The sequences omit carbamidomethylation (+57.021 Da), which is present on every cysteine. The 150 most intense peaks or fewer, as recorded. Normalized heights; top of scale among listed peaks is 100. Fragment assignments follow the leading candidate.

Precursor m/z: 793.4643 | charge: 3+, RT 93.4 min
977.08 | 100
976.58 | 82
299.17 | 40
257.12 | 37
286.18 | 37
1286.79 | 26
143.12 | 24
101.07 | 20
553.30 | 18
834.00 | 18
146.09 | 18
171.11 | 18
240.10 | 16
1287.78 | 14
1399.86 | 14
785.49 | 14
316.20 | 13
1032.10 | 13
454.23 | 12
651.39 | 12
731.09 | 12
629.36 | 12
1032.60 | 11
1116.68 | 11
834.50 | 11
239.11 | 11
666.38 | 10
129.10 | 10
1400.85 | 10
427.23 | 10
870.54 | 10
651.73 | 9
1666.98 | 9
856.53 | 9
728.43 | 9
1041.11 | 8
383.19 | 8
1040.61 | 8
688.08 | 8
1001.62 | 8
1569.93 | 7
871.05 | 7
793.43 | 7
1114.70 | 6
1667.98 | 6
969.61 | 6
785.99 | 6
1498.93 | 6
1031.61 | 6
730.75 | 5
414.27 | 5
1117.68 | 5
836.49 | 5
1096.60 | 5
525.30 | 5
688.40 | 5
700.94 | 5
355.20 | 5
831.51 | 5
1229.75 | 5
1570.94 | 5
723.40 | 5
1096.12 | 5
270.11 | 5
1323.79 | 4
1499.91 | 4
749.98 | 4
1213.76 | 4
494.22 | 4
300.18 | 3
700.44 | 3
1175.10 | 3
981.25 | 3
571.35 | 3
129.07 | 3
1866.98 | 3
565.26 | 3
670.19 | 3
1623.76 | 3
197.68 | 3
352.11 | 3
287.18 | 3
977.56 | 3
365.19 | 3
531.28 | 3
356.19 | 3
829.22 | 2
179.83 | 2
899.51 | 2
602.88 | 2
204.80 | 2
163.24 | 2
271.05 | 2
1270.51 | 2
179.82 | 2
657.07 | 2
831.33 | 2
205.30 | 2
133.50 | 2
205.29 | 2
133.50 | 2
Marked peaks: 286.18 = y3 +PGL; 414.27 = y4 +K; 629.36 = y7 +GSA; 728.43 = y8 +V; 856.53 = y9 +K; 969.61 = y10 +L; 1116.68 = y11 +F; 1229.75 = y12 +I; 1286.79 = y13 +G; 1399.86 = y14 +L; 700.44 = y14^2; 1498.93 = y15 +V; 785.49 = y16^2 +A; 870.54 = y18^2 +GL; 976.58 = y20^2 +PD; 1040.61 = y21^2 +Q; 171.11 = b2 +AV; 299.17 = b3 +Q; 427.23 = b4 +Q; 1031.61 = y21-H2O^2; 1032.10 = y21-NH3^2; 1096.12 = y22-NH3^2; 143.12 = a2; 257.12 = int QQ; 270.11 = int PDG; 383.19 = int PDGL; 454.23 = int PDGLA; 553.30 = int PDGLAV; 101.07 = Imm-Q; 287.18 = y3+i; 300.18 = b3+i; 700.94 = y14^2+i; 785.99 = y16^2+i; 871.05 = y18^2+i; 977.08 = y20^2+i; 1032.60 = y21-NH3^2+i; 1041.11 = y21^2+i; 1117.68 = y11+i; 1287.78 = y13+i
Putative IDs:
- AVQQPDGLAVLGIFLKVGSAKPGL (firm, 99%)
Mods: none; Precursor mass error: -0.9 ppm; Intensity explained: 65%; Taxon: Homo sapiens; Precursor neutral mass: 2377.371 Da; Order taken from the database: A1-V2, P5-D6, G7-L8, G18-A20, P22-L24

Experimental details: In terms of species, the sample is from Homo sapiens. The fragmentation method was HCD.